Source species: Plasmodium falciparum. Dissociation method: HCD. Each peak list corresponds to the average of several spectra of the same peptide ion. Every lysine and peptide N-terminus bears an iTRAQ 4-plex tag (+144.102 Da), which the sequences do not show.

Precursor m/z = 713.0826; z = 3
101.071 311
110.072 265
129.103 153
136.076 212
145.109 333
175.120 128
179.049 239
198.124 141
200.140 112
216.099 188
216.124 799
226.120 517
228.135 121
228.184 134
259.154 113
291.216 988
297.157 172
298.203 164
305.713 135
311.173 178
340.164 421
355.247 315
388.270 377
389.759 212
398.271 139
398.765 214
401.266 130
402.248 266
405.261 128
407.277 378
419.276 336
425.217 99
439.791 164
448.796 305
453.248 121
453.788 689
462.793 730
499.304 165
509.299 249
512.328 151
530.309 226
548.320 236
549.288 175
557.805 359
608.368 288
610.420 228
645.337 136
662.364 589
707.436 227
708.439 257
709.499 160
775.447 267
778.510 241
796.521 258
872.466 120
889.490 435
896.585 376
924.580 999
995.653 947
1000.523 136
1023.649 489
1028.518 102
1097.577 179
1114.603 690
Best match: RPLVVSQVPQNLNEQK
Confidence: 99%
PTMs: only the fixed ones; Explained intensity: 71%; Residues the ladder does not order: R1-V4, P9-Q10
Annotation:
y1: 291.216
y2: 419.276
y3: 548.320
y4: 662.364
y5: 775.447
y6: 889.490
y8: 1114.603
y8++: 557.805
b4: 610.420
b4++: 305.713
b5++: 355.247
b6: 796.521
b6++: 398.765
b7: 924.580
b7++: 462.793
b8: 1023.649
b8++: 512.328
y2-H2O: 401.266
y2-NH3: 402.248
y3-H2O: 530.309
y4-NH3: 645.337
y6-NH3: 872.466
y7-NH3: 1000.523
y8-NH3: 1097.577
y8-NH3++: 549.288
b6-H2O: 778.510
b6-H2O++: 389.759
b7-H2O++: 453.788
a7: 896.585
a8: 995.653
int. PQ-CO: 198.124
int. QV-CO: 200.140
int. SQ: 216.099
int. PQ: 226.120
int. QV: 228.135
int. PQN: 340.164
int. QVPQ: 453.248
Q immonium: 101.071
tag ion: 145.109